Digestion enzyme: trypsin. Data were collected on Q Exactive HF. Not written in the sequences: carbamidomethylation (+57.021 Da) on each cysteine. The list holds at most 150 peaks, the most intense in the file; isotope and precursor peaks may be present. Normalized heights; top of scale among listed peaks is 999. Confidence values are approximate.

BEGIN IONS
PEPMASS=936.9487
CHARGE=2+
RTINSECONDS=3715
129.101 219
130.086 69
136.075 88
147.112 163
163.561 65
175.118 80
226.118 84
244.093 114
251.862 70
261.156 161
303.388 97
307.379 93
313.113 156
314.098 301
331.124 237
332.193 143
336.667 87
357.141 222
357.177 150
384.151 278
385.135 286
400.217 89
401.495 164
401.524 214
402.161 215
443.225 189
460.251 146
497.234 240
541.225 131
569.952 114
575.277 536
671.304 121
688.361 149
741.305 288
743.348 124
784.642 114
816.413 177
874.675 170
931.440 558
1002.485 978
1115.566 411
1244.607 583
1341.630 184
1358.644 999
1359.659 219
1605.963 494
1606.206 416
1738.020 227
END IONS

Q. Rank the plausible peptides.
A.
- QSDAINELADQLDQANK [99%]

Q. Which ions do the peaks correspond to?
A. 1358.644 y12, 1002.485 y9, 1244.607 y11, 931.440 y8, 575.277 y5, 1115.566 y10, 314.098 b3-NH3, 741.305 b7-NH3, 385.135 b4-NH3, 384.151 b4-H2O, 497.234 b5-H2O, 331.124 b3, 1359.659 y12 iso1, 129.101 y1-H2O, 402.161 b4, 443.225 y4-NH3, 1341.630 y12-NH3, 816.413 y7, 147.112 y1, 261.156 y2, 313.113 b3-H2O, 357.177 INE internal, 688.361 y6, 460.251 y4, 332.193 y3, 244.093 NE internal, 130.086 y1-NH3

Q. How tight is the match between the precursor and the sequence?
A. From the calculated m/z, 936.9503, an error of -1.7 ppm follows.

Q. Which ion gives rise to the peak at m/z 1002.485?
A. m/z 1002.485 is identified as y9, representing the last 9 residues (ADQLDQANK), charge 1+.